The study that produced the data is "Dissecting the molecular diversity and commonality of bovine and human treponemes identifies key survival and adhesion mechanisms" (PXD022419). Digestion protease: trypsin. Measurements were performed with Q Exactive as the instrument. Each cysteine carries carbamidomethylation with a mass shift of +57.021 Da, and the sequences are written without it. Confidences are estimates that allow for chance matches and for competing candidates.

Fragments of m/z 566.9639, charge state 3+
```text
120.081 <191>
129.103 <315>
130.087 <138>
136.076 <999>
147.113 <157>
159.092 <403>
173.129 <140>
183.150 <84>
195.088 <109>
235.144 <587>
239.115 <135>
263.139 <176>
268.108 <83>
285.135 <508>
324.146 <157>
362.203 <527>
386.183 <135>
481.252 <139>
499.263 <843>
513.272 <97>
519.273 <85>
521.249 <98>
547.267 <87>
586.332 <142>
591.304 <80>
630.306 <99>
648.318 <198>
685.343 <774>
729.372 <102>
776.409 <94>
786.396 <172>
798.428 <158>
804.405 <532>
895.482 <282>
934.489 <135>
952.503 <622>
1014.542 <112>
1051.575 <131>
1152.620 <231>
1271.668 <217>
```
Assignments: 147.113 (y1 +K) | 362.203 (y4 +GGT) | 499.263 (y5 +H) | 685.343 (y6 +W) | 798.428 (y7 +I) | 895.482 (y8 +P) | 952.503 (y9 +G) | 1051.575 (y10 +V) | 1152.620 (y11 +T) | 263.139 (b2 +YV) | 547.267 (b4 +FH) | 648.318 (b5 +T) | 804.405 (b7 +VG) | 1014.542 (b9 +PI) | 129.103 (y1-H2O) | 130.087 (y1-NH3) | 481.252 (y5-H2O) | 934.489 (y9-H2O) | 1271.668 (y12-H2O) | 630.306 (b5-H2O) | 729.372 (b6-H2O) | 786.396 (b7-H2O) | 235.144 (a2) | 519.273 (a4) | 776.409 (a7) | 195.088 (int HG) | 239.115 (int HT) | 285.135 (int FH) | 324.146 (int WH) | 386.183 (int FHT) | 591.304 (int PIWHG) | 120.081 (imm. F) | 136.076 (imm. Y) | 159.092 (imm. W)
Sequence: YVFHTVGPIWHGGTK - 99%
Modifications: none
Molecular formula: C82H115N21O19
Monoisotopic mass: 1697.8678 Da
Intensity explained: 94%
Bonds covered: 10 of 14
Observed mass: 1697.870 Da
Order not fixed by the main ion series: Y1-V2, F3-H4, G12-T14